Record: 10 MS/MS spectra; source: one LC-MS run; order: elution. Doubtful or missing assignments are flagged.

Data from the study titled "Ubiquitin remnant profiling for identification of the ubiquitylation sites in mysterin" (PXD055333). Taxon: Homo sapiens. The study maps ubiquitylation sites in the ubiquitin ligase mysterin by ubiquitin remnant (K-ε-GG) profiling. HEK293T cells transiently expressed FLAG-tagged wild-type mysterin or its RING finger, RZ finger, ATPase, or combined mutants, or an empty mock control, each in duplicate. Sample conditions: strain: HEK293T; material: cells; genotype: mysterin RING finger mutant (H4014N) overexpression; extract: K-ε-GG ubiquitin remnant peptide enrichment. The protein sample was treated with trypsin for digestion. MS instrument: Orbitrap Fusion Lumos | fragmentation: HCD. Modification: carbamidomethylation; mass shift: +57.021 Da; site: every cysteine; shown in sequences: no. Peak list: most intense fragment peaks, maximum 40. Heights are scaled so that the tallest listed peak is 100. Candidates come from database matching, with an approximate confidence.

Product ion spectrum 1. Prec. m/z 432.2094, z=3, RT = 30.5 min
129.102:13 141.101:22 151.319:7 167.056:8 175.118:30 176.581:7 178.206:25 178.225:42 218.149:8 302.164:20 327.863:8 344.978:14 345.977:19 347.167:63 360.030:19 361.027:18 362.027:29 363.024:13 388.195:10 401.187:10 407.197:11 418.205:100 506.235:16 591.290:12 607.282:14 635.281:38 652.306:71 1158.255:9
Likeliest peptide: RFDSEK[GG]AGDR
How sure: 0.99
Runners-up: none
Fragment assignments: y1 = 175.118; y3 = 347.167; y4 = 418.205; b4 = 506.235; a5 = 607.282; b5 = 635.281

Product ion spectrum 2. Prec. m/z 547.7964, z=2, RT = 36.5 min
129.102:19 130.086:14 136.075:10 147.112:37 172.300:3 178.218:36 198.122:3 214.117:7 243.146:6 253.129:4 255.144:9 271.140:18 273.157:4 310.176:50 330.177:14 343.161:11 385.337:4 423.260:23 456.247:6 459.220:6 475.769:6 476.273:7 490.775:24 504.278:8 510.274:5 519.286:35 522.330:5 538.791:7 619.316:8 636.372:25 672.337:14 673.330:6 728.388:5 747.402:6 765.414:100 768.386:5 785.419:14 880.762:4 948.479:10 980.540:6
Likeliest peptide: SK[GG]ENVLYK
How sure: 0.99
Runners-up: none
Fragment assignments: y1-H2O = 129.102; y1-NH3 = 130.086; imm. Y = 136.075; y1 = 147.112; int(NV) = 214.117; y2 = 310.176; b2 = 330.177; int(ENV) = 343.161; y3 = 423.260; int(ENVL) = 456.247; b3 = 459.220; y7 2+ = 504.278; y4 = 522.330; precursor-H2O 2+ = 538.791; y5 = 636.372; b5 = 672.337; y6-H2O = 747.402; y6 = 765.414; b6-NH3 = 768.386; b6 = 785.419; b7 = 948.479

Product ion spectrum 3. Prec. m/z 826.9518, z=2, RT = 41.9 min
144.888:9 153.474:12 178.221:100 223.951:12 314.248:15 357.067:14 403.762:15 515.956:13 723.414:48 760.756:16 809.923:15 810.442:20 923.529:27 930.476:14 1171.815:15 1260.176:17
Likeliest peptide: GK[GG]SETILSPPPEKR
How sure: 0.60
Runners-up: none
Fragment assignments: y6 = 723.414; y7 = 810.442; y8 = 923.529; b8 = 930.476

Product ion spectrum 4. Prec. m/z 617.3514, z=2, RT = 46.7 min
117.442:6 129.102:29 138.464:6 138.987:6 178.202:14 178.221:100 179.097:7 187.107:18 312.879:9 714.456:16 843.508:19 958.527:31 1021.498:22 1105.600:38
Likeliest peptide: KFDEALK[GG]LR
How sure: 0.99
Runners-up: none
Fragment assignments: y5 = 714.456; y6 = 843.508; y7 = 958.527; y8 = 1105.600

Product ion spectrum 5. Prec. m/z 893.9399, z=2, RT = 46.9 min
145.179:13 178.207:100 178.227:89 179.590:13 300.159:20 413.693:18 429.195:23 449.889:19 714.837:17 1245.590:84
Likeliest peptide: EGLELPEDEEEK[GG]KK
How sure: 0.30
Runners-up: EGLELPEDEEEKK[GG]K (prob. 0.30)
The fragments leave the site open.
Fragment assignments for the leading candidate: b3 = 300.159; b4 = 429.195; y9 = 1245.590

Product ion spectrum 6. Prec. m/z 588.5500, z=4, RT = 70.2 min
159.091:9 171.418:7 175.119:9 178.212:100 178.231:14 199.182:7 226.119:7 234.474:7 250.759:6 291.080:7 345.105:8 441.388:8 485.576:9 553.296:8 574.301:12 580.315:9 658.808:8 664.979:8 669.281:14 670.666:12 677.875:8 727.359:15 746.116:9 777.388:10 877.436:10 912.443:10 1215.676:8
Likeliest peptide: K[GG]VWAEAVHYVSGLKEDYSR
How sure: 0.90
Runners-up: none
Fragment assignments: imm. W = 159.091; y1 = 175.119; y5 = 669.281; y17 3+ = 670.666; y12 2+ = 727.359; y16 2+ = 912.443

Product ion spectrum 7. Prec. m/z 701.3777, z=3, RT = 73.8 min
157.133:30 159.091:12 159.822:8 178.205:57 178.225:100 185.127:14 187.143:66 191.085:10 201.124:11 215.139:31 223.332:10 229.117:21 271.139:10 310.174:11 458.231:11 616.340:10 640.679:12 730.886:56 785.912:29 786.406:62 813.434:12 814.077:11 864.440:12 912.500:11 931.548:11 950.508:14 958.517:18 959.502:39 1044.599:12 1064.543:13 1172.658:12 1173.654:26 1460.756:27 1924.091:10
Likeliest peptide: ALSK[GG]QPLWNHLLNYYK
How sure: 0.90
Runners-up: none
Fragment assignments: a2 = 157.133; imm. W = 159.091; b2 = 185.127; y2 = 310.174; int(SK[GG]Q) = 458.231; y11 2+ = 730.886; y12-NH3 2+ = 786.406; y6 = 813.434; y7 = 950.508; y14 2+ = 959.502; y8 = 1064.543; y11 = 1460.756

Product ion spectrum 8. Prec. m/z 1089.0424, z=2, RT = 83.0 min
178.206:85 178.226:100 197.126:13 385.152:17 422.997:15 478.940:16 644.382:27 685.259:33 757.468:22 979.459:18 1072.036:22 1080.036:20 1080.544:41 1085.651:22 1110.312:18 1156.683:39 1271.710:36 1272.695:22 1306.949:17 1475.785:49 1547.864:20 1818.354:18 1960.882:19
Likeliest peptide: QLCDNAGFDATNILNK[GG]LR
How sure: 0.90
Runners-up: none
Fragment assignments: b3-NH3 = 385.152; y4 = 644.382; b6-NH3 = 685.259; y5 = 757.468; precursor-H2O 2+ = 1080.036; precursor-NH3 2+ = 1080.544; y8 = 1085.651; y9 = 1156.683; y10 = 1271.710; y12 = 1475.785

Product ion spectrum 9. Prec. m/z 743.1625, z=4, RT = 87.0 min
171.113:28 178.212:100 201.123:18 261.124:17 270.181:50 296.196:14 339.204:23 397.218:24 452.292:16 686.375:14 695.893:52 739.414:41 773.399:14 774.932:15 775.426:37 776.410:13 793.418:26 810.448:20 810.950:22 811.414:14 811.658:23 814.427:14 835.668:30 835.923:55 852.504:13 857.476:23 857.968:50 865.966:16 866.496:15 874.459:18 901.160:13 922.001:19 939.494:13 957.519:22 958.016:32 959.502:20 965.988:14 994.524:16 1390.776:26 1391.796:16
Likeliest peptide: AVVMPLQLIQEQAASPNAEIHILK[GG]NK
How sure: 0.60
Runners-up: AVVMPLQLIQEQAASPNAEIHILKNK[GG] (prob. 0.25)
The fragments leave the site open.
Fragment assignments for the leading candidate: b2 = 171.113; b3 = 270.181; int(PLQ) = 339.204; y11 2+ = 695.893; b7 = 739.414; y13 2+ = 774.932; y14 2+ = 810.448; y14 2+ M+1 = 810.950; b8 = 852.504; y15-NH3 2+ = 865.966; y15 2+ = 874.459; y17-NH3 2+ = 994.524; y11 = 1390.776

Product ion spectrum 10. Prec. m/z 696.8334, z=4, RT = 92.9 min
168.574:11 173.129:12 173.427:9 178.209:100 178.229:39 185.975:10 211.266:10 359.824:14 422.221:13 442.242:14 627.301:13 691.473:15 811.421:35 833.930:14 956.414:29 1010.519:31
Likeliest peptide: VDFHDVQDYADNIK[GG]AQLFETSSK
How sure: 0.60
Runners-up: none
Fragment assignments: y4 = 422.221; int(K[GG]AQ) = 442.242; y7 = 811.421; b8 = 956.414; y9 = 1010.519